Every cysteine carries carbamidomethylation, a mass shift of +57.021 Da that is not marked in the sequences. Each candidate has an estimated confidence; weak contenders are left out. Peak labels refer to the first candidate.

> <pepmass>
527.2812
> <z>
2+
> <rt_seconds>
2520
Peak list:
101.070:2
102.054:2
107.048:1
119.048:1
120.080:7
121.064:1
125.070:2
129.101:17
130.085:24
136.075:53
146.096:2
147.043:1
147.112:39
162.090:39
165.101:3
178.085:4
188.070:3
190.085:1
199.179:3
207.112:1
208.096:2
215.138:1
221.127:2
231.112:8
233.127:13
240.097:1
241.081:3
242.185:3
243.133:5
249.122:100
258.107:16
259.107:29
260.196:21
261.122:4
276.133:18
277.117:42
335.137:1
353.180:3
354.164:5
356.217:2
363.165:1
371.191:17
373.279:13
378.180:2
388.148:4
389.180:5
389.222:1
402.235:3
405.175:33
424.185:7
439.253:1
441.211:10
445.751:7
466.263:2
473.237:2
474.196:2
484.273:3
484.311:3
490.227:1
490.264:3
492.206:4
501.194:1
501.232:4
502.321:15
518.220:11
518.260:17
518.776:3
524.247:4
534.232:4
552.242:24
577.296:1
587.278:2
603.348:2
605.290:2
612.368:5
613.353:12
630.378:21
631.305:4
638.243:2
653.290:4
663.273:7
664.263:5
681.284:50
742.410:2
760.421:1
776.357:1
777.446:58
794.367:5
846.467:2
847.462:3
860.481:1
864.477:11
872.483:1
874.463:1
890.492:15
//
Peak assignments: y1 = 147.112 | y2 = 260.196 | y3 = 373.279 | y4 = 502.321 | y5 = 630.378 | y6 = 777.446 | y7 = 864.477 | b1 = 190.085 | b2 = 277.117 | b3 = 424.185 | b4 = 552.242 | b5 = 681.284 | b6 = 794.367 | y1-18 = 129.101 | y1-17 = 130.085 | y2-18 = 242.185 | y4-18 = 484.311 | y5-18 = 612.368 | y5-17 = 613.353 | y6-17 = 760.421 | y7-18 = 846.467 | b2-18 = 259.107 | b4-18 = 534.232 | b5-18 = 663.273 | b5-17 = 664.263 | b6-18 = 776.357 | a1 = 162.090 | a2 = 249.122 | a4 = 524.247 | a5 = 653.290 | int. EL-28 = 215.138 | int. QE-18 = 240.097 | int. EL = 243.133 | int. QE = 258.107 | int. FQ = 276.133 | int. QEL-18 = 353.180 | int. ELI = 356.217 | int. SFQ = 363.165 | int. QEL = 371.191 | int. FQE = 405.175 | int. QELI = 484.273 | int. SFQE = 492.206 | int. FQEL = 518.260 | imm Q = 101.070 | imm E = 102.054 | imm F = 120.080 | imm Y = 136.075
Potential peptides:
1) [+26.0157]-YSFQELIK, fairly confident, 85%
2) anything else, doubtful, 15%
PTMs: an acetaldehyde adduct on the N-terminus | Bond coverage: 7 of 7 | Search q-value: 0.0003 | Source protein: OmpA/MotB domain protein (Fjoh_0697, A5FM39) | Order not fixed by the main ion series: none

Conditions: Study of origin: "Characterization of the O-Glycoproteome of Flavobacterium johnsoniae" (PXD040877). The sample was obtained from Flavobacterium johnsoniae UW101. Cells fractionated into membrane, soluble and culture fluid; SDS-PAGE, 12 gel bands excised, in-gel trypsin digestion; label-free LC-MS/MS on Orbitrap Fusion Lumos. The sample: strain: UW101; material: soluble fraction; extract: SDS-PAGE gel bands, trypsin digest. The protein sample was treated with trypsin for digestion. Instrument | Orbitrap Fusion Lumos.